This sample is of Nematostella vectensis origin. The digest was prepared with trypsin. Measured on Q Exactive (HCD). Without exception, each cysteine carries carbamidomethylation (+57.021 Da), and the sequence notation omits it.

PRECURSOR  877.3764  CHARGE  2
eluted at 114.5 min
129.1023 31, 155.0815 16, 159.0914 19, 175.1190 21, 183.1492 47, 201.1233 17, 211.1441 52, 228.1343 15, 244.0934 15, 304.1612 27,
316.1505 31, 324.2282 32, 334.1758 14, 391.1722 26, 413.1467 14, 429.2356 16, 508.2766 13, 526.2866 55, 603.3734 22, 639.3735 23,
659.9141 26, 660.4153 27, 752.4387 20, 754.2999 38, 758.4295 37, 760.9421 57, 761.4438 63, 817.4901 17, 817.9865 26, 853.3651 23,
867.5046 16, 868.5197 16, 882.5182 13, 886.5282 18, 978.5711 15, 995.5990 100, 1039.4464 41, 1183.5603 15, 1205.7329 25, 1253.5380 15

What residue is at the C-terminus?
Arginine (R).

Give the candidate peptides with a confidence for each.
QDWADVWVGYDDER
Match probability: 0.99

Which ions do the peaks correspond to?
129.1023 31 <unknown>, 155.0815 16 <unknown>, 159.0914 19 <immonium W>, 175.1190 21 <y1>, 183.1492 47 <unknown>, 201.1233 17 <unknown>, 211.1441 52 <unknown>, 228.1343 15 <unknown>, 244.0934 15 <b2>, 304.1612 27 <y2>,
316.1505 31 <unknown>, 324.2282 32 <unknown>, 334.1758 14 <unknown>, 391.1722 26 <unknown>, 413.1467 14 <b3-17>, 429.2356 16 <unknown>, 508.2766 13 <unknown>, 526.2866 55 <unknown>, 603.3734 22 <unknown>, 639.3735 23 <unknown>,
659.9141 26 <unknown>, 660.4153 27 <unknown>, 752.4387 20 <unknown>, 754.2999 38 <y6>, 758.4295 37 <unknown>, 760.9421 57 <unknown>, 761.4438 63 <unknown>, 817.4901 17 <unknown>, 817.9865 26 <unknown>, 853.3651 23 <y7>,
867.5046 16 <unknown>, 868.5197 16 <unknown>, 882.5182 13 <unknown>, 886.5282 18 <unknown>, 978.5711 15 <unknown>, 995.5990 100 <unknown>, 1039.4464 41 <y8>, 1183.5603 15 <unknown>, 1205.7329 25 <unknown>, 1253.5380 15 <y10>

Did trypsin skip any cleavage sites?
Zero.